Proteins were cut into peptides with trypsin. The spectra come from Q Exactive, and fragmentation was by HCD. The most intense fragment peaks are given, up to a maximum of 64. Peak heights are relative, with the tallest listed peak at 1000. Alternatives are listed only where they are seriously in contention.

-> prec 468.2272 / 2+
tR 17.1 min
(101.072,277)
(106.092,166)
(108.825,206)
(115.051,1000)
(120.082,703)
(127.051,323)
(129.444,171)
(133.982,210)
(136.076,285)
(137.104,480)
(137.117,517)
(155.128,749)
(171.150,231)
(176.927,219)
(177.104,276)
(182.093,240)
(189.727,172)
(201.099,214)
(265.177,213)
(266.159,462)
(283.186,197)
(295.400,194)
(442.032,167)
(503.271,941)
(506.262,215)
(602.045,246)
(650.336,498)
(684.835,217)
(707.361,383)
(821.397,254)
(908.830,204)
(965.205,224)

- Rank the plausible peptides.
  {"GGGGGFGYQK(+8)": "99%"}

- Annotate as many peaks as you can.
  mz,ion
101.072,imm. Q
115.051,b2
120.082,imm. F
136.076,imm. Y
137.117,y1-H2O
155.128,y1
265.177,y2-H2O
266.159,y2-NH3
283.186,y2
503.271,y4
650.336,y5
707.361,y6
821.397,y8

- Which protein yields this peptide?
  ATP-dependent RNA helicase DDX18 (DDX18, Q9NVP1), residues 636 to 645.

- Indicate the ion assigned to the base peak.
  The identity of the m/z 115.051 peak is b2: the first 2 residues (GG), charge 1+.

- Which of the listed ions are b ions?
  b2.

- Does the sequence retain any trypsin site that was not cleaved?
  No missed sites.